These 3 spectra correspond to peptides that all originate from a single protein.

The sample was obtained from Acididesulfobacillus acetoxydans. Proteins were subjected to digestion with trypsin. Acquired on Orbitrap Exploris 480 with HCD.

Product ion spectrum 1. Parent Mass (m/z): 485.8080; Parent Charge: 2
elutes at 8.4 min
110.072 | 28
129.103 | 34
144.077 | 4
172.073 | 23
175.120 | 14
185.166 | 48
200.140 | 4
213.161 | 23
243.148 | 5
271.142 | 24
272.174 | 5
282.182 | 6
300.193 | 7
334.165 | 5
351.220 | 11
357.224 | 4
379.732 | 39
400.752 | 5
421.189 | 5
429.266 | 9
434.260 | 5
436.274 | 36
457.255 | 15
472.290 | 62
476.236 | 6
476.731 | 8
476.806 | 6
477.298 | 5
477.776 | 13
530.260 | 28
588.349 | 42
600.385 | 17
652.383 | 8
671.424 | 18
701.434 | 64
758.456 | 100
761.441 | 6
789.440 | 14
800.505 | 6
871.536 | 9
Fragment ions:
mz,ion
175.120,y1 +R
472.290,y4 +PLS
600.385,y5 +K
671.424,y6 +A
758.456,y7 +S
379.732,y7 2+
871.536,y8 +L
436.274,y8 2+
213.161,b2 +VL
300.193,b3 +S
357.224,y3-H2O
282.182,b3-H2O
185.166,a2
476.806,parent-H2O 2+
477.298,parent-NH3 2+
200.140,internal AK
Candidate: VLSAKPLSR (prob. 99%)

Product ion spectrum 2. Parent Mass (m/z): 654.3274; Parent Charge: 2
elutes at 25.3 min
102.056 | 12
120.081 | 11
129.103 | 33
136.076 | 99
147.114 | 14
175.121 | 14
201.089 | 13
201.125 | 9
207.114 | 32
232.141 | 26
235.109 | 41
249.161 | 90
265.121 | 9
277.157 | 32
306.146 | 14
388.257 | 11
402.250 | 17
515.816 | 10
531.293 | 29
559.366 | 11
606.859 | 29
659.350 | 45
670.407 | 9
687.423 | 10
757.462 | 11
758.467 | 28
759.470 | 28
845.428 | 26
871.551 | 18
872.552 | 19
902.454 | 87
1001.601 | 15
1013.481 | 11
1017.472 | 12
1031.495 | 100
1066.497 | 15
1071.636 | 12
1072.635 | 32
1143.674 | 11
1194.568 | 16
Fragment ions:
mz,ion
175.121,y1 +R
232.141,y2 +G
402.250,y4 +AV
531.293,y5 +E
659.350,y6 +Q
845.428,y7 +W
902.454,y8 +G
1031.495,y9 +E
1194.568,y10 +Y
277.157,b2 +LY
1013.481,y9-H2O
249.161,a2
201.089,internal EA
102.056,imm. E
136.076,imm. Y
Candidate: LYEGWQEAVGR (prob. 99%)

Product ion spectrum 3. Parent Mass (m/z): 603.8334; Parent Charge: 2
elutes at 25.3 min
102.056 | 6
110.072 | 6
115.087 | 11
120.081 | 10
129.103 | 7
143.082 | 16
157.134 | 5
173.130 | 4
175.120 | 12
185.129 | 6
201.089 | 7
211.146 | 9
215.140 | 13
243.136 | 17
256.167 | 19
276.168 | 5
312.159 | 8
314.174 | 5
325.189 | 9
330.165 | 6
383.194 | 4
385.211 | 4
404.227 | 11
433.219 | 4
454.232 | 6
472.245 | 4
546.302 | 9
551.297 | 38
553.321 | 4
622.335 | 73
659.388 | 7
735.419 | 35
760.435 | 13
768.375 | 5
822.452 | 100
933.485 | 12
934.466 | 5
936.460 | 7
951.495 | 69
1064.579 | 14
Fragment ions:
mz,ion
175.120,y1 +R
276.168,y2 +T
404.227,y3 +Q
551.297,y4 +F
622.335,y5 +A
735.419,y6 +L
822.452,y7 +S
951.495,y8 +E
1064.579,y9 +L
143.082,b2 +AA
256.167,b3 +L
385.211,b4 +E
472.245,b5 +S
933.485,y8-H2O
934.466,y8-NH3
454.232,b5-H2O
115.087,a2
157.134,internal AL-CO
185.129,internal AL
215.140,internal LE-CO
243.136,internal LE
314.174,internal ALE
102.056,imm. E
120.081,imm. F
Candidate: AALESLAFQTR (prob. 99%)

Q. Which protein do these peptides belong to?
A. Glycerol kinase (glpK, A0A8S0WKX7).

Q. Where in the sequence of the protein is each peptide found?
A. AALESLAFQTR (378-388), LYEGWQEAVGR (481-491), VLSAKPLSR (492-500).

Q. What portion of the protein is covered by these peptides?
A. The peptides cover 31 of the 501 residues, i.e. 6%.